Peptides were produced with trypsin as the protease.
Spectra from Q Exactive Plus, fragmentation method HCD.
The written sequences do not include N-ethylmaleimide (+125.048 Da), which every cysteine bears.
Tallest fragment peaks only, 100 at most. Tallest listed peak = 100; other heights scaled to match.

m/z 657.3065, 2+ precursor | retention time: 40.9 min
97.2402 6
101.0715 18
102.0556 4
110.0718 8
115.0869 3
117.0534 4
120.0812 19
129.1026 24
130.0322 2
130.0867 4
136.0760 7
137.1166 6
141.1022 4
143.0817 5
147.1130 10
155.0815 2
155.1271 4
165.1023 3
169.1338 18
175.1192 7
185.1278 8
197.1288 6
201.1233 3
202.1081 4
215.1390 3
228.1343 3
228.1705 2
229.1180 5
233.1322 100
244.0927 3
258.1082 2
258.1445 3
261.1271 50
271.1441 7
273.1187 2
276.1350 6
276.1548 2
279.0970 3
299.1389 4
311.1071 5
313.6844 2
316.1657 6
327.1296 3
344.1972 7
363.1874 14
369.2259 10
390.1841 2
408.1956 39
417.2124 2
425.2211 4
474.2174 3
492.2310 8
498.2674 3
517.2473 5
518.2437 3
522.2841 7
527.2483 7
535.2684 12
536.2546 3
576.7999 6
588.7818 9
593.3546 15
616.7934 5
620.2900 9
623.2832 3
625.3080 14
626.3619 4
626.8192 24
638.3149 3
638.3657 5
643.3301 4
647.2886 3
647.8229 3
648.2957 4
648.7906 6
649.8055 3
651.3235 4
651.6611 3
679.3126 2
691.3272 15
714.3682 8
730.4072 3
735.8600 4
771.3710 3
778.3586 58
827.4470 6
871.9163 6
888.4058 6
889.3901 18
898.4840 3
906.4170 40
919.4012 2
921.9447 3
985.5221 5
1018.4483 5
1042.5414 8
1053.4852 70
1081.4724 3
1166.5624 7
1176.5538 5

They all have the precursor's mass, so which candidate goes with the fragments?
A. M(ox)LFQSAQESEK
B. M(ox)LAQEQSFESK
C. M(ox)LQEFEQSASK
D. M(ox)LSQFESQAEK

Result: A, M(ox)LFQSAQESEK.

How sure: very strong
Peaks accounted for: imm. Q (101.0715) | imm. E (102.0556) | imm. F (120.0812) | y1-18 (129.1026) | y1-17 (130.0867) | y1 (147.1130) | b2-64 (197.1288) | a2 (233.1322) | QE internal (258.1082) | y2-18 (258.1445) | b2 (261.1271) | FQ internal (276.1350) | y2 (276.1548) | b3-64 (344.1972) | y3 (363.1874) | b3-18 (390.1841) | b3 (408.1956) | y4-18 (474.2174) | y4 (492.2310) | b4-18 (518.2437) | y9(2+) (527.2483) | b4 (536.2546) | y5 (620.2900) | b5 (623.2832) | precursor-64(2+) (625.3080) | precursor-18(2+) (648.2957) | precursor-17(2+) (648.7906) | y6 (691.3272) | y7 (778.3586) | y8-18 (888.4058) | y8-17 (889.3901) | y8 (906.4170) | y9 (1053.4852) | y10 (1166.5624)